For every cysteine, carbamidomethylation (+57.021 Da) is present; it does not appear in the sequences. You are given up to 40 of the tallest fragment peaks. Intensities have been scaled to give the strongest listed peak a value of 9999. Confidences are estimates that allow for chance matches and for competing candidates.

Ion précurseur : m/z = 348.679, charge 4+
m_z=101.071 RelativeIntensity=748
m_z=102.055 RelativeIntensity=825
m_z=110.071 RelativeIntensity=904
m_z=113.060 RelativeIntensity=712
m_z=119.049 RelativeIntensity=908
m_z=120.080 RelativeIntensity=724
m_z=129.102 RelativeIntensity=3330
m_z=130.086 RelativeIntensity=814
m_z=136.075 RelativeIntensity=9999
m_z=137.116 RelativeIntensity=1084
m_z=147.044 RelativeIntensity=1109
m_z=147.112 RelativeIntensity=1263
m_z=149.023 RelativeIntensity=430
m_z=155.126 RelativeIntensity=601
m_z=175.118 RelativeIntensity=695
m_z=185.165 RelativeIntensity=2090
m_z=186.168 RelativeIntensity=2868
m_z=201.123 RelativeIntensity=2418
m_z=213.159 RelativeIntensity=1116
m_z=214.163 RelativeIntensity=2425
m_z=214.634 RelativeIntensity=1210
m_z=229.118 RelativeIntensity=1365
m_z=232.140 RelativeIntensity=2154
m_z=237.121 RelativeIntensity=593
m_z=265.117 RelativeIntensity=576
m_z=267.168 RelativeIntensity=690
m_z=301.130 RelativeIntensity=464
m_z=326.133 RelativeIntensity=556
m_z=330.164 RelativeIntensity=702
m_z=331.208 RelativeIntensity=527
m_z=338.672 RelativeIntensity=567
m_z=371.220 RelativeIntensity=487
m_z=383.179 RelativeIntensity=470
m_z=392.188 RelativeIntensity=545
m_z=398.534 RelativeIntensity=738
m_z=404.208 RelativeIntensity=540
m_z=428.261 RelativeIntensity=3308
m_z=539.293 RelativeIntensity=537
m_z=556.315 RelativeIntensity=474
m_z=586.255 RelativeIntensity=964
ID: YEDKDGKQPVGR
Probability: 0.80
Alternative assignments: YEDKN[Deamidated]GKQPVGR - 0.10
More than one peptide fits the precursor and some of the fragments.
Peak identities for the leading candidate: 101.071 imm. Q; 102.055 imm. E; 136.075 imm. Y; 175.118 y1; 214.634 y4 2+; 232.140 y2; 265.117 a2; 326.133 b5 2+; 331.208 y3; 371.220 y7 2+; 428.261 y4; 539.293 y5-NH3; 556.315 y5

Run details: Taxonomy: Homo sapiens. The sample: material: prostate tissue (FFPE radical prostatectomy); extract: whole cell protein extract, SAX fractionated; method: Super-SILAC spike-in reference, Q Exactive. For digestion, trypsin was used. The spectra were recorded with HCD fragmentation.